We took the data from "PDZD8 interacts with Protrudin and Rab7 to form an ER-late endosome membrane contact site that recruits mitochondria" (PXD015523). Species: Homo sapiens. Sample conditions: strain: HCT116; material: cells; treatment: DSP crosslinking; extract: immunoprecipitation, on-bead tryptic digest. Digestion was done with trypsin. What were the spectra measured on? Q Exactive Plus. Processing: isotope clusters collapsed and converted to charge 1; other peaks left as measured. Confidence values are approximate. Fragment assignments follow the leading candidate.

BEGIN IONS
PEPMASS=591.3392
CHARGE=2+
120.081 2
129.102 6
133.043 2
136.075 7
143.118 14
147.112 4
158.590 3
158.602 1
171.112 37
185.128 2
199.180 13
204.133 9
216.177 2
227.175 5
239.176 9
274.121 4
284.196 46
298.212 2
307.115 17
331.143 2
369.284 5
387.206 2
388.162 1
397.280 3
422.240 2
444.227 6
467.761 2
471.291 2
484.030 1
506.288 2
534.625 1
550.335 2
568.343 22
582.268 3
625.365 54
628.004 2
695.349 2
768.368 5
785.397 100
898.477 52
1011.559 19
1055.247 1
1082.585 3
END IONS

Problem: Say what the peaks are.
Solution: 147.112 = y1 +K | 204.133 = y2 +G | 471.291 = y5 +PGL | 568.343 = y6 +P | 625.365 = y7 +G | 785.397 = y8 +C(cam) | 898.477 = y9 +L | 1011.559 = y10 +L | 506.288 = y10(2+) | 171.112 = b2 +VA | 284.196 = b3 +L | 397.280 = b4 +L | 129.102 = y1-18 | 768.368 = y8-17 | 143.118 = a2 | 369.284 = a4 | 185.128 = int(AL) | 199.180 = int(LL-28) | 227.175 = int(LL) | 274.121 = int(LC(cam)) | 298.212 = int(ALL) | 331.143 = int(LC(cam)G) | 387.206 = int(LLC(cam)) | 422.240 = int(PPGLG) | 444.227 = int(LLC(cam)G) | 133.043 = imm C(cam)

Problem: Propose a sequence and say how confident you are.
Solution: VALLC(cam)GPPGLGK (very strong, 99%)